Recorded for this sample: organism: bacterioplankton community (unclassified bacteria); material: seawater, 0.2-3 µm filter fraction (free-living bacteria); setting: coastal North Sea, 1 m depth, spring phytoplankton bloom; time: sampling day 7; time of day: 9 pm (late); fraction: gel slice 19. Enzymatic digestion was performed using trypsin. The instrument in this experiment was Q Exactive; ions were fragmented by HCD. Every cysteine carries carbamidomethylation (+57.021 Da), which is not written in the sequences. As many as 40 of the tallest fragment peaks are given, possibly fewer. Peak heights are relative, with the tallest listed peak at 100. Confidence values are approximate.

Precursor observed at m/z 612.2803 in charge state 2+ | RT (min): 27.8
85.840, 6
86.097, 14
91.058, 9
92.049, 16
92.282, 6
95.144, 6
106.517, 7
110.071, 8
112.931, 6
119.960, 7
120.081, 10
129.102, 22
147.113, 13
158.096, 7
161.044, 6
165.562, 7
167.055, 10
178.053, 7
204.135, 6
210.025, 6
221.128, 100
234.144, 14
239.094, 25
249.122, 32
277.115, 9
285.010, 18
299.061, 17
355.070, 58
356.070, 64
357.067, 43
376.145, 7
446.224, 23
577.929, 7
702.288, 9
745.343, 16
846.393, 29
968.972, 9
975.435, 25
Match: TFETGQNPDSK (99%)
Monoisotopic mass: 1222.5466 Da; Precursor mass error: -0.4 ppm; Bonds covered: 6 of 10; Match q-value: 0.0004
Matched peaks: F immonium 120.081; y1-H2O 129.102; y1 147.113; a2 221.128; y2 234.144; b2 249.122; y4 446.224; y7 745.343; y8 846.393; y9 975.435